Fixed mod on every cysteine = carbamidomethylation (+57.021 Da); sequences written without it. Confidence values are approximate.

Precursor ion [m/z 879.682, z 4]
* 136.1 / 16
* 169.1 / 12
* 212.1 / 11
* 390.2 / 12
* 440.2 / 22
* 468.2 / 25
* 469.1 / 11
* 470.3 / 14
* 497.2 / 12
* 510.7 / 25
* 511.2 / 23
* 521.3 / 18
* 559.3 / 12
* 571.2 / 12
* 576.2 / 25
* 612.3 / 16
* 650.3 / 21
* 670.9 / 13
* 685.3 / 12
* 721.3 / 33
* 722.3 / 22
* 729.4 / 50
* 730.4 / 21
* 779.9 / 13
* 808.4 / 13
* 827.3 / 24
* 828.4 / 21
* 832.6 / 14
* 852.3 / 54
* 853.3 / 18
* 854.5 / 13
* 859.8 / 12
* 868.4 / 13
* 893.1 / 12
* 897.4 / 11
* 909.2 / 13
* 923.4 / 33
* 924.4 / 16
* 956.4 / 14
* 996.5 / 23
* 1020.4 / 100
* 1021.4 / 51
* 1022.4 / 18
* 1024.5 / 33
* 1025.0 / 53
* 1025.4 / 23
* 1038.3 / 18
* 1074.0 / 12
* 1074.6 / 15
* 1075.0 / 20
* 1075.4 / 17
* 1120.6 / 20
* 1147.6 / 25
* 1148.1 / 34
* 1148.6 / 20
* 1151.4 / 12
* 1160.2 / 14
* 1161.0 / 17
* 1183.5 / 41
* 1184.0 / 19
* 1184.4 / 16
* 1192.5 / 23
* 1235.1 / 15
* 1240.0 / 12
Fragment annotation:
390.2 y3
440.2 a4
468.2 b4
510.7 y9 2+ or b9-H2O 2+
521.3 y4
576.2 b10 2+
650.3 y5
685.3 b12 2+
721.3 y6
827.3 b7
852.3 y7
853.3 y7 M+1
923.4 y8
996.5 y18 2+
1020.4 y9
1021.4 y9 M+1
1025.0 y19 2+
1038.3 b9
1074.0 y20 2+
1120.6 b20 2+
1148.1 y21 2+
1151.4 b10
1183.5 y22 2+
Proposed peptides: {"GCLHPDM[Oxidation]PNLAFVGFVRPTIGSIPAMAEMQSR": "almost certain"}
Modifications: oxidation on M7; Monoisotopic mass: 3514.6982 Da; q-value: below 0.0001; Protein's organism: Trichodesmium erythraeum

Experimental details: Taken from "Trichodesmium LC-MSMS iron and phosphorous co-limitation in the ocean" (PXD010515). Species: Trichodesmium erythraeum IMS101. Digestion protease: trypsin. The data come from Orbitrap Fusion. Fragment masses are of low resolution, good to about 0.5 m/z.